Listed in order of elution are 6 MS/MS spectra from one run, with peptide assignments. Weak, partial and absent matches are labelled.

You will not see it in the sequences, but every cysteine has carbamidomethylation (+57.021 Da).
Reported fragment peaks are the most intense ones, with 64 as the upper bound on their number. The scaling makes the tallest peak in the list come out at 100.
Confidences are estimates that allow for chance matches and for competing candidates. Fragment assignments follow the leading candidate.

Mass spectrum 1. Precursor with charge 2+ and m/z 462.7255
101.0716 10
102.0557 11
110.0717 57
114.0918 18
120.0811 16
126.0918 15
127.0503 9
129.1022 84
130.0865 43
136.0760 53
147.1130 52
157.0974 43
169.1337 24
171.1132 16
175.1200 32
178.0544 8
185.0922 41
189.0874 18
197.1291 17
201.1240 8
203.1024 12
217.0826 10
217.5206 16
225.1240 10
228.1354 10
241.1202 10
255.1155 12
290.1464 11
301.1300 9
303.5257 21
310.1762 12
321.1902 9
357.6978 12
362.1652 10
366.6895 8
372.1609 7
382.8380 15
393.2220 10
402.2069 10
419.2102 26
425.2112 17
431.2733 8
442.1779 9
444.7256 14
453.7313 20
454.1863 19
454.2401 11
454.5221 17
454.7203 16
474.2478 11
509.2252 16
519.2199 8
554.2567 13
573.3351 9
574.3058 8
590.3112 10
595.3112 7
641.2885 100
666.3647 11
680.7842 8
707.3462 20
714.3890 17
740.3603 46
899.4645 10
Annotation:
mz,ion
175.12,y1
425.21,y3
554.26,y4
641.29,y5
740.36,y6
419.21,y7 2+
185.09,b2
362.17,y6-NH3 2+
157.10,a2
102.06,imm(E)
136.08,imm(Y)
Possible peptides:
1. SPVSESYR (good, 95%)
Intensity explained: 32%

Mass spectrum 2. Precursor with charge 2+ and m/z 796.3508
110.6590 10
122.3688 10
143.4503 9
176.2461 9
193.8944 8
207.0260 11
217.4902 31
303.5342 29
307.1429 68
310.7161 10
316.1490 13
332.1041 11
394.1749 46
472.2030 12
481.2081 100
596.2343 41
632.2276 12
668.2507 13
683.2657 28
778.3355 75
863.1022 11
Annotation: -
Possible peptides: no peptide assigned

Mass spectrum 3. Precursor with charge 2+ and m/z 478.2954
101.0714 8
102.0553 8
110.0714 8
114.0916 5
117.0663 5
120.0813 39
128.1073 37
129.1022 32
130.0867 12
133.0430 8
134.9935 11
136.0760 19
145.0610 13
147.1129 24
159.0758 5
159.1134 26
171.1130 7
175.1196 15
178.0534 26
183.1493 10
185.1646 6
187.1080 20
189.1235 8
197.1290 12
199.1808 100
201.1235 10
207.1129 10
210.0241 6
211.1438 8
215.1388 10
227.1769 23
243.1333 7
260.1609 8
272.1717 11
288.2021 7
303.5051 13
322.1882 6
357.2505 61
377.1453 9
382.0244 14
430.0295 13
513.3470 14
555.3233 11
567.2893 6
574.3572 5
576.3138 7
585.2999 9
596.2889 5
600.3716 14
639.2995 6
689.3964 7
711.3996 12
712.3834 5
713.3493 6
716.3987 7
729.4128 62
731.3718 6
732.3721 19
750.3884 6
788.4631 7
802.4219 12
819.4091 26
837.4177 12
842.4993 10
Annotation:
mz,ion
147.11,y1
357.25,y3
600.37,y6
729.41,y7
842.50,y8
227.18,b2
129.10,y1-H2O
130.09,y1-NH3
711.40,y7-H2O
712.38,y7-NH3
199.18,a2
102.06,imm(E)
Possible peptides:
1. LIESGVPLK (good, 95%)
Intensity explained: 38%

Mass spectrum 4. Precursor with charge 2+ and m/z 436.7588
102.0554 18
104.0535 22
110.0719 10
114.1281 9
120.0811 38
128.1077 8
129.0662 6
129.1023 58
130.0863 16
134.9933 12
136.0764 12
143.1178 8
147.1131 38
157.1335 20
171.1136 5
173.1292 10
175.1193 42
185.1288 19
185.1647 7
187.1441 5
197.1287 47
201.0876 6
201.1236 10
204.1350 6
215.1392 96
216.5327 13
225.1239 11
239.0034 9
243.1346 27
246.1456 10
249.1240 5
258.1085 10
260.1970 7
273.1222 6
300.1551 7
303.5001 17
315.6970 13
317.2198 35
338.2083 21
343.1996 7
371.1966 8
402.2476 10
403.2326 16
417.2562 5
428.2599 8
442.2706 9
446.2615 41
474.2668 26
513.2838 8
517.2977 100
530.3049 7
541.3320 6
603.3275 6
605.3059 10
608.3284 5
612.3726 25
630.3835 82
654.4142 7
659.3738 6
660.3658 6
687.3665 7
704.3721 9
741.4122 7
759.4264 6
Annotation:
mz,ion
147.11,y1
260.20,y2
317.22,y3
446.26,y4
517.30,y5
630.38,y6
315.70,y6 2+
759.43,y7
243.13,b2
129.10,y1-H2O
130.09,y1-NH3
612.37,y6-H2O
741.41,y7-H2O
225.12,b2-H2O
338.21,b3-H2O
215.14,a2
143.12,internal-GL-CO
157.13,internal-IA-CO
171.11,internal-GL
185.13,internal-IA
201.09,internal-AE
258.11,internal-AEG
300.16,internal-EGL
102.06,imm(E)
Possible peptides:
1. LEIAEGLK (good, 90%)
2. LELAEGIK (speculative, 5%)
Intensity explained: 59%

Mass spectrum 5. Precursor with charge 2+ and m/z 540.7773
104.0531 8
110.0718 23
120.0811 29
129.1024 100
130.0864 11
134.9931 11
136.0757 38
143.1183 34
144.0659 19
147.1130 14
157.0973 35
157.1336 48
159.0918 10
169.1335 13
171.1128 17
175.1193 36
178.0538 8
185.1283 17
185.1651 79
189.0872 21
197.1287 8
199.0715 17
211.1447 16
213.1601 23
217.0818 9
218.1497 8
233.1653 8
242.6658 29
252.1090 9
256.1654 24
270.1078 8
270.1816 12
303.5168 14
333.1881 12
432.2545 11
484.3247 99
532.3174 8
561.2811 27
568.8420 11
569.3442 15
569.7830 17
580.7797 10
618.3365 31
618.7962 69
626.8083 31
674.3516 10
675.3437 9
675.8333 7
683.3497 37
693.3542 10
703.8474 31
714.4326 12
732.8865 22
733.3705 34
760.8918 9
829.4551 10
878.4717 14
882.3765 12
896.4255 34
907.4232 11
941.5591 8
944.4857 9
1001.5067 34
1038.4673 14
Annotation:
mz,ion
175.12,y1
333.19,y3
432.25,y4
618.34,y5
896.43,y7
185.13,b2
157.13,a2
136.08,imm(Y)
159.09,imm(W)
Possible peptides:
1. ALYDWVGTR (good, 90%)
Intensity explained: 17%
Probable second peptide in the scan: GVVLGGHGDDMVPLVR (3+), giving b2 157.10, b3 256.17, y4 484.32, y6 714.43, y7 829.46, b10 907.42, y8 944.49, y9 1001.51, b11 1038.47

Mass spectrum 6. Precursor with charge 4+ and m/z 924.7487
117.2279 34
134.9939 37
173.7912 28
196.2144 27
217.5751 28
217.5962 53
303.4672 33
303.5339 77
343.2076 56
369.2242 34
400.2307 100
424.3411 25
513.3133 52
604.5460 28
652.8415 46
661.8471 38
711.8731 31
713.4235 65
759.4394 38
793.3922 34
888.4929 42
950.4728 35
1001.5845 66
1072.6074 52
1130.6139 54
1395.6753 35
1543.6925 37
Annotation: -
Possible peptides: no reliable match

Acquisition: Sampled organism(s): Cohnella sp. Sample conditions: strain: 56 VKM B-36720; genome: JAZDQE000000000; material: culture supernatant (secretome); extract: in-gel tryptic digest. Protease: trypsin. Spectra were recorded on Q Exactive HF using HCD fragmentation.